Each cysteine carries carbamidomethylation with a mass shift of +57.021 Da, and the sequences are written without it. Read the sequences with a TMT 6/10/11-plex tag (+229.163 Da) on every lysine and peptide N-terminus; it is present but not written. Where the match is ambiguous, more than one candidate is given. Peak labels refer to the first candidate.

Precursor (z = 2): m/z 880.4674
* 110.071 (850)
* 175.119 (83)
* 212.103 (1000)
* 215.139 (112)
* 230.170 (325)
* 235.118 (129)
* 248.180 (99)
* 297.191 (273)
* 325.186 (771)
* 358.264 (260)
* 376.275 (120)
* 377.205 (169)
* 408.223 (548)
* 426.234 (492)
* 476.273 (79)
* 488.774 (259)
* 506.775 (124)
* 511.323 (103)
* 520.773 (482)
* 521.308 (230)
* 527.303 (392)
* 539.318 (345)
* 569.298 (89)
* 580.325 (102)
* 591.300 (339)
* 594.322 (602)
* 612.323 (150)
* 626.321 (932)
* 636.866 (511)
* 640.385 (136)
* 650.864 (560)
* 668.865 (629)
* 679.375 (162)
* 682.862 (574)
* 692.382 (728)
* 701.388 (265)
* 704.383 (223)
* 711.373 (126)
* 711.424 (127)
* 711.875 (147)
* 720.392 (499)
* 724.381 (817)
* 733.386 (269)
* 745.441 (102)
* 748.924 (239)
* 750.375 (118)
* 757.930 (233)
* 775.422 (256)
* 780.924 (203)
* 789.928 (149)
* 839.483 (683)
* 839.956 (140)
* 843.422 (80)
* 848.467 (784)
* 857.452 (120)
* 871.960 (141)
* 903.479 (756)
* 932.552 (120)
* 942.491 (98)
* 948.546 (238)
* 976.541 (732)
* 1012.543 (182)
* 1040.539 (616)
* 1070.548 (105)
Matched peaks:
720.392 y6
857.452 y7 +H
377.205 b1 +M[Oxidation]
476.273 b2 +V
591.300 b3 +D
704.383 b4 +I
775.422 b5 +A
903.479 b6 +Q
1040.539 b7 +H
520.773 b7^2+
569.298 b8^2+ +P
626.321 b9^2+ +N
682.862 b10^2+ +I
733.386 b11^2+ +T
789.928 b12^2+ +L
527.303 b3-64
640.385 b4-64
711.424 b5-64
839.483 b6-64
976.541 b7-64
724.381 b11-18^2+
780.924 b12-18^2+
1012.543 a7
848.467 precursor-64^2+
871.960 precursor-17^2+
325.186 int PNI
426.234 int PNIT
539.318 int PNITL
110.071 imm(H)
230.170 whole tag
Proposed peptide: M[Oxidation]VDIAQHPNITLY
Confidence: secure
Modifications: oxidation on M1
Formula: C76[13C]4H127N18[15N]O23S
Calculated monoisotopic mass: 1758.9177 Da
Error: +1.4 ppm
Protein: Disulfide reductase (DQK91_21720, A0A6P1ZBR9)
Position in protein: 199-211
Measured neutral mass: 1758.920 Da
Specificity: one end was not made by the enzyme

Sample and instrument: The sample comes from Oceanidesulfovibrio marinus. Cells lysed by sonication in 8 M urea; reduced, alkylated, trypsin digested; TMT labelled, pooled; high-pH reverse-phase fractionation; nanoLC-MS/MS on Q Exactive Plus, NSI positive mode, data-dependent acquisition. Peptides were produced with trypsin as the protease. Recorded with HCD fragmentation (instrument: Q Exactive Plus).